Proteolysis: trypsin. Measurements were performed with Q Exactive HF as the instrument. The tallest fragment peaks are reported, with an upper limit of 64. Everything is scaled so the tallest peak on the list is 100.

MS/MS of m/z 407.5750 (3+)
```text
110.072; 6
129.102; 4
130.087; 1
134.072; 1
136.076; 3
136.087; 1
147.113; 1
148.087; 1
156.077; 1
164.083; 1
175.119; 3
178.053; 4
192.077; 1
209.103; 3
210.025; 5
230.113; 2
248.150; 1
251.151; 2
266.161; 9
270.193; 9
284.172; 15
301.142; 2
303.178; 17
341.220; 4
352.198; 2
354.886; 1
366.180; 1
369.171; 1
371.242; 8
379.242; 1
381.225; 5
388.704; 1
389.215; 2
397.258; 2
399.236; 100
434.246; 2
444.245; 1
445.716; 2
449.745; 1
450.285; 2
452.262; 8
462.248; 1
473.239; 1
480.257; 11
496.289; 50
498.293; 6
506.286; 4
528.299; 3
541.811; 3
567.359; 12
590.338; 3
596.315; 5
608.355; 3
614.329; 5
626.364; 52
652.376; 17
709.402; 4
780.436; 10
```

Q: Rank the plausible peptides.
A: RLEPVGATLHK
Certainty: 0.99
Other candidates: none

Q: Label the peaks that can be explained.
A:
- 399.236: b3
- 626.364: y6
- 496.289: b4
- 652.376: b6
- 284.172: y2
- 270.193: b2
- 266.161: y2-18
- 371.242: a3
- 110.072: immonium H
- 381.225: b3-18
- 129.102: y1-18
- 608.355: y6-18
- 397.258: y3
- 230.113: int. GAT
- 251.151: int. LH
- 352.198: int. TLH
- 147.113: y1
- 130.087: y1-17

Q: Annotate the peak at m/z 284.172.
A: m/z 284.172 is assigned as y2, that is, the last 2 residues (HK), charge 1+.

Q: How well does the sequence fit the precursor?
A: The mass error is -0.4 ppm, as the calculated m/z is 407.5752.

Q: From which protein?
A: Reticulon-like protein (CHLRE_16g689087v5, A8JAH1), residues 316 to 326.

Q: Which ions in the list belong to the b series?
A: b2, b3, b4 and b6.